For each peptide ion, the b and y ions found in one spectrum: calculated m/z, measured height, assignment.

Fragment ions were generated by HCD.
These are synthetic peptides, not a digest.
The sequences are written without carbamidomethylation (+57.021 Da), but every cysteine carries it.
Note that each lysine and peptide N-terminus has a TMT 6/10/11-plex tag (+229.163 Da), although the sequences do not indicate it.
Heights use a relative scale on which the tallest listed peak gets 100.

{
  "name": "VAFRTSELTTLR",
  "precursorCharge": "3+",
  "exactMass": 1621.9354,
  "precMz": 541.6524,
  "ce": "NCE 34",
  "peaks": [[668.377, 100, "b10^2+"], [175.119, 89, "y1"], [352.226, 44, "b4^2+"], [510.787, 44, "b7^2+"], [603.382, 44, "y5"], [724.919, 44, "b11^2+"], [490.298, 33, "y4"], [617.853, 33, "b9^2+"], [647.859, 33, "y11^2+"], [400.276, 22, "b2"], [547.344, 22, "b3"], [567.329, 22, "b8^2+"], [732.425, 22, "y6"], [819.457, 22, "y7"], [920.505, 22, "y8"], [329.239, 11, "b1"], [389.251, 11, "y3"]]
}

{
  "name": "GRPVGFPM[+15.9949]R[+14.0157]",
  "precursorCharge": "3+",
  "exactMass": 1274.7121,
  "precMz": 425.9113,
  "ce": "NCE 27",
  "peaks": [[422.256, 100, "b6^2+"], [222.150, 95, "b2^2+"], [189.135, 81, "y1"], [544.300, 52, "b8^2+"], [433.223, 48, "y3"], [637.313, 23, "y5"], [470.782, 22, "b7^2+"], [443.293, 17, "b2"], [348.721, 15, "b5^2+"], [217.115, 14, "y3^2+"], [417.221, 13, "y7^2+"], [580.291, 6, "y4"], [833.434, 6, "y7"], [320.211, 4, "b4^2+"], [290.649, 3, "y4^2+"], [843.504, 3, "b6"]]
}

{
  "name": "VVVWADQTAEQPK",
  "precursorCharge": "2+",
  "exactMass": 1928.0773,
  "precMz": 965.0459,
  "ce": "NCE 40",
  "peaks": [[428.307, 100, "b2"], [329.239, 96, "b1"], [473.328, 89, "y2"], [527.375, 69, "b3"], [376.276, 20, "y1"], [899.519, 18, "b6"], [713.455, 17, "b4"], [784.492, 9, "b5"], [601.387, 6, "y3"], [801.467, 6, "y5"], [730.430, 5, "y4"], [1027.577, 5, "b7"], [902.514, 3, "y6"], [1128.625, 3, "b8"], [1030.573, 2, "y7"], [1145.600, 2, "y8"], [1199.662, 2, "b9"], [1328.705, 2, "b10"], [1216.637, 1, "y9"], [1402.716, 1, "y10"]]
}

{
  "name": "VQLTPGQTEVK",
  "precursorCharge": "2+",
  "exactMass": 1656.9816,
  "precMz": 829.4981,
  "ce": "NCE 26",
  "peaks": [[671.429, 100, "b4"], [987.567, 60, "y7"], [329.239, 52, "b1"], [570.381, 44, "b3"], [376.276, 40, "y1"], [457.297, 40, "b2"], [475.344, 24, "y2"], [1088.615, 16, "y8"], [705.434, 12, "y4"], [1329.758, 12, "y10"], [494.287, 8, "y7^2+"], [604.387, 8, "y3"], [1183.652, 8, "b9"], [1201.699, 8, "y9"], [1282.720, 8, "b10"]]
}